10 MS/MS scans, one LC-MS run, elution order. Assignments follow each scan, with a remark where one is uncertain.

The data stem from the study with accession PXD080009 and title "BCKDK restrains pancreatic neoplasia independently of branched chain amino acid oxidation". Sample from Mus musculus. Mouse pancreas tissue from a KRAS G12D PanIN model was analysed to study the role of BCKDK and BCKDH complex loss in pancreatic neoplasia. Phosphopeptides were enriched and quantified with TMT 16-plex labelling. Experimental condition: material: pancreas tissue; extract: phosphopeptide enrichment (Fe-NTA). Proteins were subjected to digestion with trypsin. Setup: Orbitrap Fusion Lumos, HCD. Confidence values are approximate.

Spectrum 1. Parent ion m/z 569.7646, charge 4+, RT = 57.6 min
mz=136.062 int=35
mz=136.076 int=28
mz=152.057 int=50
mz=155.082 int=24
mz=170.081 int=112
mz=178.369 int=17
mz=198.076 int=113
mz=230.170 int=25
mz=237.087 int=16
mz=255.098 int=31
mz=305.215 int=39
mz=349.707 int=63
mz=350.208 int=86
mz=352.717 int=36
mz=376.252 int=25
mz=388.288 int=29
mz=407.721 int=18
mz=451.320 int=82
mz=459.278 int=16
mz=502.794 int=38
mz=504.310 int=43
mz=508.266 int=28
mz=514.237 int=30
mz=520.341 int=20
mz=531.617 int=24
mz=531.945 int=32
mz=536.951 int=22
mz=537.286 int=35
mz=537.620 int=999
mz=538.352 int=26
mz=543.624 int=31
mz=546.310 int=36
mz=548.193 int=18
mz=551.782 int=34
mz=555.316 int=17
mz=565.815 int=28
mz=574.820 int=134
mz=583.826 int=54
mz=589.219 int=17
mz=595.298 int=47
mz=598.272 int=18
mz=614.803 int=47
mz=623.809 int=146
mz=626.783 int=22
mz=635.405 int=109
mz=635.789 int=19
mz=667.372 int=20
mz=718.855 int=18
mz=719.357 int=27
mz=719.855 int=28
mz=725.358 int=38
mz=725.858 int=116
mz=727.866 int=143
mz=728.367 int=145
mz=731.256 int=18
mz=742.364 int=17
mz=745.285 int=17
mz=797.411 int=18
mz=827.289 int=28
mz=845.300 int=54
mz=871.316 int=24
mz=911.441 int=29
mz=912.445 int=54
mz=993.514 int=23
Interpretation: (ac)-PGPT(ph)PSGTNVGSSGRS(ph)PSK(tmtpro)
Assignment confidence: low, 55%
Also possible: (ac)-PGPTPS(ph)GTNVGSSGRS(ph)PSK(tmtpro) (very low, 20%); (ac)-PGPTPSGT(ph)NVGSSGRS(ph)PSK(tmtpro) (very low, 15%)
Organism: Mus musculus
Observed mass: 2275.029 Da
Interpreted peaks (first sequence): cleaved tag (305.215), y4-H3PO4²⁺ (352.717), y1 (451.320), y6-H3PO4²⁺ (459.278), y7-H3PO4²⁺ (502.794), y6²⁺ (508.266), y2-H2O (520.341), y2 (538.352), y8-H3PO4²⁺ (546.310), y7²⁺ (551.782), y9-H3PO4²⁺ (574.820), y8²⁺ (595.298), y9-H2O²⁺ (614.803), y9²⁺ (623.809), y3 (635.405)

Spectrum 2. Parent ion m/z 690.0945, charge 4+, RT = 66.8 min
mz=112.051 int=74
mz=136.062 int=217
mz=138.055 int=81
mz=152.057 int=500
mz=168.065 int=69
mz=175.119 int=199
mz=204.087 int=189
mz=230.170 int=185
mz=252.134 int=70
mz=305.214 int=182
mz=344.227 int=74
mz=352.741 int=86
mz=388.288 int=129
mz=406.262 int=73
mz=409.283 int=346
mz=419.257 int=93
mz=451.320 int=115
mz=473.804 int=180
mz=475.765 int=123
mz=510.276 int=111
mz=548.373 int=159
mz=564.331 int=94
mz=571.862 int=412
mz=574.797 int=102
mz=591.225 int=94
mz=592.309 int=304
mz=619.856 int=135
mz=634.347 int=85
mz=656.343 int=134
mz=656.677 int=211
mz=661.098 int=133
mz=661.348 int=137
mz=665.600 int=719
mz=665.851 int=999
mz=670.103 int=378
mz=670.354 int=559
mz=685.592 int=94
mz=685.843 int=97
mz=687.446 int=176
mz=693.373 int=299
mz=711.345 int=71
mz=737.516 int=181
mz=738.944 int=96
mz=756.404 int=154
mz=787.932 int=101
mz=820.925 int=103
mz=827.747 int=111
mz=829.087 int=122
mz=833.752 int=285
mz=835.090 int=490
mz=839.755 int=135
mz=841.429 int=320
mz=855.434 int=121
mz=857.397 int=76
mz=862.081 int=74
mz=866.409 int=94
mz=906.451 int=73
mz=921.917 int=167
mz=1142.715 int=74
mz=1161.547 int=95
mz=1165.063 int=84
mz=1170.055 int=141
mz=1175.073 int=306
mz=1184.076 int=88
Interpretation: (tmtpro)-TASETRS(ph)EGSEYEEIPK(tmtpro)R
Assignment confidence: high, 95%
Formula: C101[13C]14H188N27[15N]4O44P
Organism: Mus musculus
Observed mass: 2756.349 Da
Interpreted peaks: y1 (175.119), cleaved tag (305.214), y3-NH3²⁺ (344.227), y3²⁺ (352.741), b1 (406.262), y4²⁺ (409.283), y5²⁺ (473.804), b6²⁺ (475.765), b7-H3PO4²⁺ (510.276), b3 (564.331), b8-H3PO4²⁺ (574.797), y7²⁺ (619.856), precursor-H3PO4⁴⁺ (665.600), precursor-H3PO4⁴⁺ iso1 (665.851), precursor-H2O⁴⁺ (685.592), precursor-NH3⁴⁺ (685.843), y3-NH3 (687.446), b4 (693.373), b11-H3PO4²⁺ (711.345), y10²⁺ (756.404), y11²⁺ (820.925), y12-H3PO4²⁺ (855.434), b13-H3PO4²⁺ (857.397), b14-H3PO4²⁺ (921.917)

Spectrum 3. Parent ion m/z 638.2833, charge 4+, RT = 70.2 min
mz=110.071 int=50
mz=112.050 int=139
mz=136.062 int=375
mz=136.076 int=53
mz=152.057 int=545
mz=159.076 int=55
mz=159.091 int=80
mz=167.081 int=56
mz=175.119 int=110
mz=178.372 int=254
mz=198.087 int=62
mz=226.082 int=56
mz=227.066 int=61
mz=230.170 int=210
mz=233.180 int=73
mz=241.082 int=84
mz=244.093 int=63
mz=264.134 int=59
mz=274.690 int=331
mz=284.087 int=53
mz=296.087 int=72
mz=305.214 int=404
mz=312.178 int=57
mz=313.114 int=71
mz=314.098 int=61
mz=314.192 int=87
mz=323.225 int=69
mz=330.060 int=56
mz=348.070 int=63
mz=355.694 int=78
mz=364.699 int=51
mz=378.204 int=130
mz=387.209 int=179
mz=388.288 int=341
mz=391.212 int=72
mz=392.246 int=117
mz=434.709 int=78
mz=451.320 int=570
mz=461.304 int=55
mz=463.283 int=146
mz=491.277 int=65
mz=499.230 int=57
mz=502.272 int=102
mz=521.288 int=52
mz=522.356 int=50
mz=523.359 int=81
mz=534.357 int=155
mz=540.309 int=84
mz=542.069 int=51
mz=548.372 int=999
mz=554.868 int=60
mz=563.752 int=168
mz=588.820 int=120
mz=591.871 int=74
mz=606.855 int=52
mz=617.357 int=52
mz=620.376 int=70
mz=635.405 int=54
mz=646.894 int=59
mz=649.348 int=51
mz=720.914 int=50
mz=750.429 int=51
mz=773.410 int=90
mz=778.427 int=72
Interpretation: (tmtpro)-SAS(ph)S(ph)DTSEELNSQDSPK(tmtpro)
Assignment confidence: very low, 20%
Also possible: (tmtpro)-SASS(ph)DTS(ph)EELNSQDSPK(tmtpro) (very low, 15%); (tmtpro)-SAS(ph)SDTS(ph)EELNSQDSPK(tmtpro) (very low, 10%); (tmtpro)-SASSDT(ph)S(ph)EELNSQDSPK(tmtpro) (very low, 10%)
Observed mass: 2549.104 Da
Interpreted peaks (first sequence): y2²⁺ (274.690), cleaved tag (305.214), b1 (392.246), y1 (451.320), b2 (463.283), y2 (548.372), y3 (635.405), y4 (750.429)

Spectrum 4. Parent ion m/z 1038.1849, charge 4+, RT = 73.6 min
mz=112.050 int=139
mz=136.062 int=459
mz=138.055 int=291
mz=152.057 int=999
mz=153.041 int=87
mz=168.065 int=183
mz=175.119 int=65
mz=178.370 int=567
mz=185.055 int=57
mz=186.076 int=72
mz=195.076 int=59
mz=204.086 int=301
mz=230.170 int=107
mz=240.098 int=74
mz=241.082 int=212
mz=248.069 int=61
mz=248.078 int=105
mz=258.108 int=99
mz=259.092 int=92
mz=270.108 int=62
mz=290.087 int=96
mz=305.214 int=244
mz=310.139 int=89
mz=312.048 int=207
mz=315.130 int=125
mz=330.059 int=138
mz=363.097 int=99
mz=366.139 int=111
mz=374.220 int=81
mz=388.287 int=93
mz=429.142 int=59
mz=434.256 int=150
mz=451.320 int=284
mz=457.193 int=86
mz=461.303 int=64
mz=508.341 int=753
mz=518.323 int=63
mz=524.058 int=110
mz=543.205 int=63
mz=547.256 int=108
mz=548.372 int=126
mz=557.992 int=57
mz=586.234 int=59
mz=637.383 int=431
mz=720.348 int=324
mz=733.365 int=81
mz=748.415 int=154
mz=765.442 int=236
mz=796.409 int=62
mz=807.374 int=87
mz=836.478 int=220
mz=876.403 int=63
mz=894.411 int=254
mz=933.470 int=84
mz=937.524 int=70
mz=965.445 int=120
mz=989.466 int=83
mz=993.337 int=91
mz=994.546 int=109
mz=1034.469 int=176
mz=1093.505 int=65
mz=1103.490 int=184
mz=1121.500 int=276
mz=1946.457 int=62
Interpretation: (tmtpro)-EGGGDSSASS(ph)PTEEEQEQGEMSAC(cam)SDEGTAQEGK(tmtpro)
Assignment confidence: low, 45%
Also possible: (tmtpro)-EGGGDSSAS(ph)SPTEEEQEQGEMSAC(cam)SDEGTAQEGK(tmtpro) (very low, 30%); (tmtpro)-EGGGDSSASSPTEEEQEQGEMS(ph)AC(cam)SDEGTAQEGK(tmtpro) (very low, 5%); (tmtpro)-EGGGDSSASSPTEEEQEQGEMSAC(cam)S(ph)DEGTAQEGK(tmtpro) (very low, 5%)
Organism: Mus musculus
Observed mass: 4148.710 Da
Interpreted peaks (first sequence): cleaved tag (305.214), internal EQG (315.130), internal C(cam)SD (363.097), y4-H2O²⁺ (374.220), b1 (434.256), y1 (451.320), internal PTEE (457.193), y2 (508.341), internal PTEEE (586.234), y3 (637.383), b5 (720.348), y4-NH3 (748.415), y4 (765.442), b6 (807.374), y5 (836.478), b7-H2O (876.403), b7 (894.411), y6 (937.524), b8 (965.445), y7 (994.546), b9-H2O (1034.469), b10-H3PO4 (1121.500)

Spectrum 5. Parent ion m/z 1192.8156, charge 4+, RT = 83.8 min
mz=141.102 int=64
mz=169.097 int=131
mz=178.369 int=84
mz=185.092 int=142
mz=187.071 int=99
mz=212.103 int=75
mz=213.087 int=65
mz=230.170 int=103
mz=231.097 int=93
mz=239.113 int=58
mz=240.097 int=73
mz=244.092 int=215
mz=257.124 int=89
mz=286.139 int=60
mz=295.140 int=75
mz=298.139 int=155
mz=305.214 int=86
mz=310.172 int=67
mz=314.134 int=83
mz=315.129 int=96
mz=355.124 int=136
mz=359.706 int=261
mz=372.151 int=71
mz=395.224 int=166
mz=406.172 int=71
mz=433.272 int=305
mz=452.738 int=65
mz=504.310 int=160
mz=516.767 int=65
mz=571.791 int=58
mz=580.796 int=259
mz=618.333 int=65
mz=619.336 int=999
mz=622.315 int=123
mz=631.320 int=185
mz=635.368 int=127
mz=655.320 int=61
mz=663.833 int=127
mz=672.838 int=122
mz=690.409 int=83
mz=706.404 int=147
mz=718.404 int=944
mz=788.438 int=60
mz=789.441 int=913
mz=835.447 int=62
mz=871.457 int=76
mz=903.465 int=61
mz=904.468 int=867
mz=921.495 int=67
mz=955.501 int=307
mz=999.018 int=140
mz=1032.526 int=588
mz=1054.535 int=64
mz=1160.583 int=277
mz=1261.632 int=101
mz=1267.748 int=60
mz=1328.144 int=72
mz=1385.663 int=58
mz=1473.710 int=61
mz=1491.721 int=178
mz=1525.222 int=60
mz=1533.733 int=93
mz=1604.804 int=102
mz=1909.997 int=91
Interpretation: (tmtpro)-QADVADQQTTELPAENGETENQSPASEEEK(tmtpro)EAK(tmtpro)S(ph)D
Assignment confidence: very high, 99%
Formula: C175[13C]21H315N46[15N]6O82P
Organism: Mus musculus
Observed mass: 4767.233 Da
Interpreted peaks: internal PA-CO (141.102), internal PA (169.097), internal SP (185.092), internal AD (187.071), internal TE-H2O (213.087), internal TE (231.097), internal DQ (244.092), internal QQ (257.124), internal ADV (286.139), internal PAE (298.139), cleaved tag (305.214), internal ADQ (315.129), internal DQQ (372.151), b1 (433.272), b2 (504.310), b3 (619.336), y3-H3PO4 (635.368), a4 (690.409), y4-H3PO4 (706.404), b4 (718.404), b5 (789.441), y5-H3PO4 (835.447), y10-H3PO4²⁺ (871.457), b6 (904.468), y12-H3PO4²⁺ (955.501), y13-H3PO4²⁺ (999.018), b7 (1032.526), b8 (1160.583), b9 (1261.632), y6-H3PO4 (1267.748), y19-H3PO4²⁺ (1328.144), b11-H2O (1473.710), b11 (1491.721), y23-H3PO4²⁺ (1533.733), b12 (1604.804), y12-H3PO4 (1909.997)

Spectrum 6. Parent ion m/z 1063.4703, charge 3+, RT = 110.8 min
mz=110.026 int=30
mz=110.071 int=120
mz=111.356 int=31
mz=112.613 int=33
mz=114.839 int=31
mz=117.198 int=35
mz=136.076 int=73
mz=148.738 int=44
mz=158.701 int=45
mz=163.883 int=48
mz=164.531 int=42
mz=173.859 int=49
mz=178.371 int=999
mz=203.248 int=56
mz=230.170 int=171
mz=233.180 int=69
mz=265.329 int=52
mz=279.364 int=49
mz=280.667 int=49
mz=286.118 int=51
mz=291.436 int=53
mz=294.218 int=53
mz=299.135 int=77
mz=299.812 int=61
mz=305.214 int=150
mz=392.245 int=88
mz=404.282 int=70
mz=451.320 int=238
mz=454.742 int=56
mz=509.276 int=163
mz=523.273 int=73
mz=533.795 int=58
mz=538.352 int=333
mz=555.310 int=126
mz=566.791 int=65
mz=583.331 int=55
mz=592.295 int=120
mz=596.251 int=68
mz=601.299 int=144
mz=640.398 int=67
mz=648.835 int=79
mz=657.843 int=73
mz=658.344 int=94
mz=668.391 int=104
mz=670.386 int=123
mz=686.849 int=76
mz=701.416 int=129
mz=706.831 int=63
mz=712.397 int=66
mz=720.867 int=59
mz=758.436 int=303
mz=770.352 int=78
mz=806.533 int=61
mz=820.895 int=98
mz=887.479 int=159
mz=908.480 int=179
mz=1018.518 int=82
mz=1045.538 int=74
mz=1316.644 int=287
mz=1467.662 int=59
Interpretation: (tmtpro)-SYIGS(ph)NHS(ph)SLGSMSPSNMEGYSK(tmtpro)
Assignment confidence: low, 45%
Also possible: (tmtpro)-SYIGS(ph)NHSS(ph)LGSMSPSNMEGYSK(tmtpro) (very low, 35%); (tmtpro)-SYIGS(ph)NHSSLGSMS(ph)PSNMEGYSK(tmtpro) (very low, 15%)
Organism: Mus musculus
Observed mass: 3187.389 Da
Interpreted peaks (first sequence): imm H (110.071), imm Y (136.076), internal PSN (299.135), cleaved tag (305.214), b1 (392.245), y1 (451.320), b7-H3PO4²⁺ (523.273), y2 (538.352), b2 (555.310), y8-H2O²⁺ (601.299), a3 (640.398), b3 (668.391), y3 (701.416), b10-H3PO4²⁺ (706.831), y4 (758.436), y5 (887.479), b6-H3PO4 (908.480), y6 (1018.518), b7-H3PO4 (1045.538), y9 (1316.644)

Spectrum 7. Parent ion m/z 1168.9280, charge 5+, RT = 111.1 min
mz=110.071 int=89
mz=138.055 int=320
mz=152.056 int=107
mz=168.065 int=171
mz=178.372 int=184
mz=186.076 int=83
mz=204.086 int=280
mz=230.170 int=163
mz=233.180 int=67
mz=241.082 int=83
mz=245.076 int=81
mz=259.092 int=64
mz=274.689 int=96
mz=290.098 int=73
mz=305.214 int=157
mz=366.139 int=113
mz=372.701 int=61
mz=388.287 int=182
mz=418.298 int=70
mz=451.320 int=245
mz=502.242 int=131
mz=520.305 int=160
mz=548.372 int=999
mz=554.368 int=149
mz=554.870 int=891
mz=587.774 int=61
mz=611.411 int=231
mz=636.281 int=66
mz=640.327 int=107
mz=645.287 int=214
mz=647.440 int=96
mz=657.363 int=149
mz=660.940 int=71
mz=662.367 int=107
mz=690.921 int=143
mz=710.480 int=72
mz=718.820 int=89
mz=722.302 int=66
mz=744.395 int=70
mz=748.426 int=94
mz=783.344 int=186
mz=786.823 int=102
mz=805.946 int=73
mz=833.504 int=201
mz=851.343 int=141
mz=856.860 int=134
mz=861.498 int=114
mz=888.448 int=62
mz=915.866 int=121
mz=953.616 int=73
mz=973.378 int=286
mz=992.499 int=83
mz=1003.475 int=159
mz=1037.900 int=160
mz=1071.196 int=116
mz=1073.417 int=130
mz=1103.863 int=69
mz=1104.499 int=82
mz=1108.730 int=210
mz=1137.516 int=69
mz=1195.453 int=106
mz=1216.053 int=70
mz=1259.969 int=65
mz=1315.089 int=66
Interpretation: (tmtpro)-SQHSSGNGNDFEM(ox)ITK(tmtpro)EELEQQT(ph)DGDC(cam)DEEDDDK(tmtpro)DGEVPK(tmtpro)
Assignment confidence: low, 60%
Also possible: (tmtpro)-SQHSSGNGNDFEM(ox)IT(ph)K(tmtpro)EELEQQTDGDC(cam)DEEDDDK(tmtpro)DGEVPK(tmtpro) (very low, 25%)
Organism: Mus musculus
Observed mass: 5839.604 Da
Interpreted peaks (first sequence): imm H (110.071), y2²⁺ (274.689), cleaved tag (305.214), b4²⁺ (372.701), y1 (451.320), b2 (520.305), y2 (548.372), b10-NH3²⁺ (636.281), y3 (647.440), b3 (657.363), y7²⁺ (690.921), b4 (744.395), y8²⁺ (748.426), y9²⁺ (805.946), y5 (833.504), b6 (888.448), y12²⁺ (992.499), b24³⁺ (1137.516), y16²⁺ (1216.053), y18-H3PO4²⁺ (1315.089)

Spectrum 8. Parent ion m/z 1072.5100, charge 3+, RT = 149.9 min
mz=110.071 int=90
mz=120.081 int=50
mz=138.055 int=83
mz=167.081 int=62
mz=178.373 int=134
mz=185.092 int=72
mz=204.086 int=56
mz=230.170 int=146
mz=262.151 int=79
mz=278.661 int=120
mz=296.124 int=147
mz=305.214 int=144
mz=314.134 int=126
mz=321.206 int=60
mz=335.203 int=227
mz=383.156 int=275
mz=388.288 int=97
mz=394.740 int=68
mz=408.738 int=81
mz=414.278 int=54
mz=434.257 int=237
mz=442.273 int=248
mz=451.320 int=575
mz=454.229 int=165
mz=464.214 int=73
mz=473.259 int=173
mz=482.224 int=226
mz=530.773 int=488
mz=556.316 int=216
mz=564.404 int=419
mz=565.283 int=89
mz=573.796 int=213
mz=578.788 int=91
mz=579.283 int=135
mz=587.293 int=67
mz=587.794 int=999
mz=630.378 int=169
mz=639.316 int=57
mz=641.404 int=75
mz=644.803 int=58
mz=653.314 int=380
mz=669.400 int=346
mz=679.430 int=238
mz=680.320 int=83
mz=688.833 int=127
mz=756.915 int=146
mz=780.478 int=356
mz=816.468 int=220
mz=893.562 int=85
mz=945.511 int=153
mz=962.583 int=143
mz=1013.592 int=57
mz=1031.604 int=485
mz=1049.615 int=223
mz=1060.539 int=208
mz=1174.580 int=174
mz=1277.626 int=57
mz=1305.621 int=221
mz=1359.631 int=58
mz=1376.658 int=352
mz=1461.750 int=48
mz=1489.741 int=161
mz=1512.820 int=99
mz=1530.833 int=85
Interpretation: (tmtpro)-HNLFEDNMALPSES(ph)VSS(ph)LTDLK(tmtpro)
Assignment confidence: low, 45%
Also possible: (tmtpro)-HNLFEDNMALPS(ph)ESVSS(ph)LTDLK(tmtpro) (low, 40%)
Organism: Mus musculus
Observed mass: 3214.508 Da
Interpreted peaks (first sequence): imm H (110.071), imm F (120.081), internal PS-H2O (167.081), internal PS (185.092), b2²⁺ (278.661), internal PSE-H2O (296.124), cleaved tag (305.214), internal PSE (314.134), b3²⁺ (335.203), b4²⁺ (408.738), a1 (414.278), b1 (442.273), y1 (451.320), b5²⁺ (473.259), b6²⁺ (530.773), b2 (556.316), y2 (564.404), b7-H2O²⁺ (578.788), b7-NH3²⁺ (579.283), b7²⁺ (587.794), a3 (641.404), b8-NH3²⁺ (644.803), b8²⁺ (653.314), b3 (669.400), y3 (679.430), b9-NH3²⁺ (680.320), b9²⁺ (688.833), y4 (780.478), b4 (816.468), y5 (893.562), b5 (945.511), y6-H3PO4 (962.583), y7-H3PO4 (1049.615), b6 (1060.539), b7 (1174.580), a8 (1277.626), b8 (1305.621), b9-NH3 (1359.631), b9 (1376.658), a10 (1461.750), b10 (1489.741)

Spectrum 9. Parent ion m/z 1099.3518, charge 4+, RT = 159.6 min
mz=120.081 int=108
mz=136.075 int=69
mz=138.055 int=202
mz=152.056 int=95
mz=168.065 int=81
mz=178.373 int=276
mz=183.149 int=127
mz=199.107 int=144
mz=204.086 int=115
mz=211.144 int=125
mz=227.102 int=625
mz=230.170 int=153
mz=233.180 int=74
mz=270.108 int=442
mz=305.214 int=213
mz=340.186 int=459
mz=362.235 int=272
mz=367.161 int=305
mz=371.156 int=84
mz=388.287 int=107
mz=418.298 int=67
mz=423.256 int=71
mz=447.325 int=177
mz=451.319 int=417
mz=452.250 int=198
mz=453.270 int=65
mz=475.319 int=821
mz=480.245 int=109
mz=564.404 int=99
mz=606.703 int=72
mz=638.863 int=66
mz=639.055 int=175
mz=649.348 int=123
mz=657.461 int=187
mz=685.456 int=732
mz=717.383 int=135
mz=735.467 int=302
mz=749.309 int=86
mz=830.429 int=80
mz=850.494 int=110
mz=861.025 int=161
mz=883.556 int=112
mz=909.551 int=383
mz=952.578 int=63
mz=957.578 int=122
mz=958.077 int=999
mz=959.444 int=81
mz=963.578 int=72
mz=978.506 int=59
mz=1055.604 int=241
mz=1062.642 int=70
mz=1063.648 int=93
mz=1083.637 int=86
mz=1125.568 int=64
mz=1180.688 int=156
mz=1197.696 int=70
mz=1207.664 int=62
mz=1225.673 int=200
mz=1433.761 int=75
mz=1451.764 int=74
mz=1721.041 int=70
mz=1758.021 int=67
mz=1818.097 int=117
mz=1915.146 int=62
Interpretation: (tmtpro)-GIPLPTGDTS(ph)PEPELLPGDPLPPPK(tmtpro)EVINGNIK(tmtpro)
Assignment confidence: moderate, 75%
Also possible: (tmtpro)-GIPLPTGDT(ph)SPEPELLPGDPLPPPK(tmtpro)EVINGNIK(tmtpro) (very low, 10%)
Organism: Mus musculus
Observed mass: 4393.378 Da
Interpreted peaks (first sequence): internal PGD (270.108), cleaved tag (305.214), internal PEL (340.186), b1 (362.235), internal PGDP (367.161), internal PTGD (371.156), a2 (447.325), y1 (451.319), internal PELL (453.270), b2 (475.319), internal PGDPL (480.245), y2 (564.404), a4 (657.461), b4 (685.456), y4 (735.467), b6 (883.556), internal PPPK(tmtpro)EV (952.578), y12²⁺ (957.578), b8 (1055.604), b10-H3PO4 (1225.673), b12-H3PO4 (1451.764)

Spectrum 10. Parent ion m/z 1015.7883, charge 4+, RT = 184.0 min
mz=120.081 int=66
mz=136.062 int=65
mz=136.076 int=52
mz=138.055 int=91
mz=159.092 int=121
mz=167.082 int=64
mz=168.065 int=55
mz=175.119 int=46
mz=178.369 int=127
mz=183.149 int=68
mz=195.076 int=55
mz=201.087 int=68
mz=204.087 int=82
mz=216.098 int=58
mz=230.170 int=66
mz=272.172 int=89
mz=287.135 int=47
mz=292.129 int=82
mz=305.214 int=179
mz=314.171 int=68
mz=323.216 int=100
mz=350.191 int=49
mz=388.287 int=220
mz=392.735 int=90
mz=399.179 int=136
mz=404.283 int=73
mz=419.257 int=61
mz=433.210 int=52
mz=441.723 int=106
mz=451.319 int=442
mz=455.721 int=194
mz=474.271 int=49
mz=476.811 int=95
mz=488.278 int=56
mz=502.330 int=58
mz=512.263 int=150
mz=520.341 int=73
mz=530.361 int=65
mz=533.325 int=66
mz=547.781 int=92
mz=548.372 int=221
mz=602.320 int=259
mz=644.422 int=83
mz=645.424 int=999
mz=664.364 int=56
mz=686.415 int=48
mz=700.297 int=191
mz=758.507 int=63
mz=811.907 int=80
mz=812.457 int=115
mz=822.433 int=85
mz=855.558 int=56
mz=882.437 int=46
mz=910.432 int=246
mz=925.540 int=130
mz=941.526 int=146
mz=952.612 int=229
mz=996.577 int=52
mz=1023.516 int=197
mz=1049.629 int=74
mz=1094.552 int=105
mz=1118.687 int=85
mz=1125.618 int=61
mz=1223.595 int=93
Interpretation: (tmtpro)-NS(ph)NPIIAELSQAMNSGTVLSK(tmtpro)PS(ph)PPLPPK(tmtpro)
Assignment confidence: moderate, 80%
Also possible: (tmtpro)-NS(ph)NPIIAELSQAMNS(ph)GTVLSK(tmtpro)PSPPLPPK(tmtpro) (very low, 5%)
Organism: Mus musculus
Observed mass: 4059.124 Da
Interpreted peaks (first sequence): internal AE (201.087), internal SQ (216.098), internal SQA (287.135), cleaved tag (305.214), internal IAE (314.171), y3²⁺ (323.216), b1 (419.257), y1 (451.319), y6²⁺ (476.811), b2-H3PO4 (488.278), internal SK(tmtpro)-H2O (502.330), internal SK(tmtpro) (520.341), y2-H2O (530.361), y2 (548.372), b3-H3PO4 (602.320), y3 (645.424), b3 (700.297), y4 (758.507), b5-H3PO4 (812.457), y5 (855.558), a5 (882.437), b5 (910.432), b6-H3PO4 (925.540), y6 (952.612), b7-H3PO4 (996.577), b6 (1023.516), b7 (1094.552), y8-H3PO4 (1118.687), b8-H3PO4 (1125.618), b8 (1223.595)